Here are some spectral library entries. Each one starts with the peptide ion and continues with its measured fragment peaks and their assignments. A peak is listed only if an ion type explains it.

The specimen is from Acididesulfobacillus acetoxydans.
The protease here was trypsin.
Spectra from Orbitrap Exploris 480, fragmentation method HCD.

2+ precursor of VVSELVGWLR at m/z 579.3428
171.150 5264 "a2"
175.121 973 "y1"
187.109 298 "VS internal"
189.089 373 "SE-CO internal"
199.145 1820 "b2"
217.083 807 "SE internal"
286.178 302 "b3"
330.169 518 "SEL internal"
397.207 371 "b4-H2O"
429.238 519 "VSEL internal"
474.280 469 "y3"
531.307 2771 "y4"
630.375 3152 "y5"
743.460 2227 "y6"
872.503 856 "y7"
941.534 412 "y8-H2O"
959.536 10000 "y8"
1058.611 988 "y9"
Chance of being right: 0.99